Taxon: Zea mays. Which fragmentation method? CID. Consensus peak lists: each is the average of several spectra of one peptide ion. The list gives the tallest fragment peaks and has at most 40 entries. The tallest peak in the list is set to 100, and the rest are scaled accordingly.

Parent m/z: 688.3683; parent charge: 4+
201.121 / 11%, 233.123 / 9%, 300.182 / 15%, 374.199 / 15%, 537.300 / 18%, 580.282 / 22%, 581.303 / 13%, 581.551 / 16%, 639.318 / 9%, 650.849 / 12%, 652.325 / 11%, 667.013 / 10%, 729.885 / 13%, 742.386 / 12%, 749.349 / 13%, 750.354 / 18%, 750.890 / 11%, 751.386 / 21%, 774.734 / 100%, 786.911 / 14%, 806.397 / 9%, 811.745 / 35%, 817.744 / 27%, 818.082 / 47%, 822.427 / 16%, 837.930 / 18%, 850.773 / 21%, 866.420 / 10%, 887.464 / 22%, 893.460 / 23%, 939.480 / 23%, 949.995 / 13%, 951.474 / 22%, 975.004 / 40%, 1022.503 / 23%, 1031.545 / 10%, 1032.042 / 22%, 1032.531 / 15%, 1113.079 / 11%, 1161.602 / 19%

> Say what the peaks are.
{"y4+": 537.300, "y5+": 652.325, "y6+": 751.386, "y7+": 822.427, "y8+": 951.474, "y9+": 1022.503, "y10++": 580.282, "y17++": 939.480, "y18++": 975.004, "y19++": 1031.545, "y20++": 1113.079, "y20+++": 742.386, "y21++": 1161.602, "y21+++": 774.734, "y22+++": 817.744, "y23+++": 850.773, "b2+": 201.121, "b3+": 300.182, "b12-NH3++": 639.318, "int(PYI)": 374.199, "y22+++ isotope": 818.082, "y19++ isotope": 1032.042, "y19++ 2nd isotope": 1032.531}

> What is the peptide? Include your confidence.
SLVEPYIAGHNILLAHAEAVDLYNK
Match confidence: 0.99
Could also be: none

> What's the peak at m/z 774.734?
The signal at m/z 774.734 corresponds to y21+++, namely the last 21 residues (PYIAGHNILLAHAEAVDLYNK), charge 3+.